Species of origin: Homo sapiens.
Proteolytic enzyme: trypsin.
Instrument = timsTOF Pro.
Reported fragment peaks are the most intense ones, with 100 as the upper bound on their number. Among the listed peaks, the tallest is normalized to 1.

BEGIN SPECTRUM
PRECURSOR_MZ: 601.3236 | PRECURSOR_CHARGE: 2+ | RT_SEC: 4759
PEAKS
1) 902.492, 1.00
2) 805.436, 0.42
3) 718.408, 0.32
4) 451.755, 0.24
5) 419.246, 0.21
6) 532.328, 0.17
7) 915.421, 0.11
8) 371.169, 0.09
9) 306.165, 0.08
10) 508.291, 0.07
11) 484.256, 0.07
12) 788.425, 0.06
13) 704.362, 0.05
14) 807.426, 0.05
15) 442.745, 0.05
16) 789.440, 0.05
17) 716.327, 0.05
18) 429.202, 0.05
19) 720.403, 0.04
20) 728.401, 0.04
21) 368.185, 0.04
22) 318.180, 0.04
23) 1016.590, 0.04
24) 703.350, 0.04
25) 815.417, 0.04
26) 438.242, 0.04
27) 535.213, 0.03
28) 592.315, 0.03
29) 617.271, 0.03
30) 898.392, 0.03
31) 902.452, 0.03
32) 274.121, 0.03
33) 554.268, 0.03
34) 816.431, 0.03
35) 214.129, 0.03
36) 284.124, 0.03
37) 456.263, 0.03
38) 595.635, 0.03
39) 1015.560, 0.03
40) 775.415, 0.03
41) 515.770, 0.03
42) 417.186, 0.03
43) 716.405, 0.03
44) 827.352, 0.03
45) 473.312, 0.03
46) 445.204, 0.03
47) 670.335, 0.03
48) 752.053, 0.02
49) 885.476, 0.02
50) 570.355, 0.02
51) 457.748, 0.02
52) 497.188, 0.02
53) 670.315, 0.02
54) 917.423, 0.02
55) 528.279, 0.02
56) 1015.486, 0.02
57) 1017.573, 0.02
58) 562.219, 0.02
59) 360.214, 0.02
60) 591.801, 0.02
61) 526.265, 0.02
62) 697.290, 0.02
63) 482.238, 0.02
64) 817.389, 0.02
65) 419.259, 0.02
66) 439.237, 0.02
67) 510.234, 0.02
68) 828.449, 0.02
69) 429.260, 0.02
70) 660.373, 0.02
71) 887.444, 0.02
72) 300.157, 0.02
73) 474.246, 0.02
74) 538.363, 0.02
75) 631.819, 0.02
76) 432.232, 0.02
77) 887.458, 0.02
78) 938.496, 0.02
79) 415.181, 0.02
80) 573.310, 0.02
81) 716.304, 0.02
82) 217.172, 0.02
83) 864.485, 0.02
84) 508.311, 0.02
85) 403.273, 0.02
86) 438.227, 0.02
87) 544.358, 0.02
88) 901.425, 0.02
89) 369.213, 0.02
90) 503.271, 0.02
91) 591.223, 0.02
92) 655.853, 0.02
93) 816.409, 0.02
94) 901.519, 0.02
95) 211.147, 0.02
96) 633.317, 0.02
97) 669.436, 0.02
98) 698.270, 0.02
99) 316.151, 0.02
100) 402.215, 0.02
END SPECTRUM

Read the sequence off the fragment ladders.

The uncharged mass of the precursor at m/z 601.3236 (2+) is 1200.633 Da.

y series, read from the C-terminus, beginning at water plus a proton (19.018):
y2 306.165: +287.147 = a gap that fits C(+71.04) + L/I, or M + R (order open)
y3 419.246: +113.081 = L/I
y4 532.328: +113.082 = L/I
y5 718.408: +186.080 = W
y6 805.436: +87.028 = S
y7 902.492: +97.056 = P
y8 1015.560: +113.068 = L/I
Last y -> MH+ (whole peptide): 186.08 = a gap that fits W, or A + D, or E + G (order open)

b ladder, starting at 1.007 for a proton, read from the N-terminus:
b ion 300.157: +299.150 = a gap that fits L/I + W (order open)
b ion 670.315: +370.158 = an unresolved gap

Combined: [186.08 Da]LPSWLL[287.147 Da]. These steps give only the mass of each gap. L = Leu or Ile.

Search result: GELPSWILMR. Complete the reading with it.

GE accounts for the 186.08 gap (calc. 186.064).
MR accounts for the 287.147 gap (calc. 287.142).
Peptide mass: 1200.633 Da (calculated).

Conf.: confident
Fragment annotation:
internal SW	274.121
b3	300.157
y2	306.165
internal PSW	371.169
y3-NH3	402.215
y3	419.246
y7-H2O 2+	442.745
y7 2+	451.755
internal LPSW	484.256
y8 2+	508.291
y4	532.328
prec-H2O 2+	592.315
b6	670.315
y5	718.408
y6-NH3	788.425
y6	805.436
y7-NH3	885.476
y7	902.492
y8	1015.560